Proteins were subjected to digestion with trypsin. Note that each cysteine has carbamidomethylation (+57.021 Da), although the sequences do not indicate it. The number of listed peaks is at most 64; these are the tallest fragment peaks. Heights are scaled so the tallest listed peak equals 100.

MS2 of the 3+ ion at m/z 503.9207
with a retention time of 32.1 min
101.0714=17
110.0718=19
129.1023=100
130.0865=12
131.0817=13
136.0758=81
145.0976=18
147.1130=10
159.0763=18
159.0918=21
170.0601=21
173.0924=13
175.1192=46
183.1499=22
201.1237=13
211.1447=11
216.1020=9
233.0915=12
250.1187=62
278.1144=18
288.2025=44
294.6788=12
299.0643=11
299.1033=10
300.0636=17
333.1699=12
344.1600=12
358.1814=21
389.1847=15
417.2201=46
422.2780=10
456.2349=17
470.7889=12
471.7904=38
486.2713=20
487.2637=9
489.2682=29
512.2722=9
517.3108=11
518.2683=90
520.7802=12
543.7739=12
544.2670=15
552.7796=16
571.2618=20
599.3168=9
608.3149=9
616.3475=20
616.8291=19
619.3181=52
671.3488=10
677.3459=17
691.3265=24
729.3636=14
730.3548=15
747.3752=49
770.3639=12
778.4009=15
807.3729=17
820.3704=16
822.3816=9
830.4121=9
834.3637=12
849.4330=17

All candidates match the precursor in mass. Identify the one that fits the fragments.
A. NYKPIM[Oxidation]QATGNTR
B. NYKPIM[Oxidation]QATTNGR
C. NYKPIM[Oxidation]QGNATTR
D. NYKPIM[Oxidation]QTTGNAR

Answer D: NYKPIM[Oxidation]QTTGNAR. Matched ions (b and y): 7 for A, 7 for B, 7 for C and 9 for D.

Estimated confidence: almost certain, 99%
Peak annotations: 101.0714 [Q immonium], 131.0817 [internal TG-28], 136.0758 [Y immonium], 159.0763 [internal TG], 175.1192 [y(1)], 183.1499 [internal PI-28], 211.1447 [internal PI], 250.1187 [a(2)], 278.1144 [b(2)], 344.1600 [internal TGNA], 358.1814 [internal PIM[Oxidation]], 389.1847 [b(3)-17], 417.2201 [y(4)], 518.2683 [y(5)], 520.7802 [y(10)-64^2], 543.7739 [y(10)-18^2], 544.2670 [y(10)-17^2], 552.7796 [y(10)^2], 599.3168 [b(5)-17], 608.3149 [y(11)-17^2], 616.3475 [b(5)], 616.8291 [y(11)^2], 619.3181 [y(6)], 729.3636 [y(7)-18], 730.3548 [y(7)-17], 747.3752 [y(7)], 830.4121 [y(8)-64]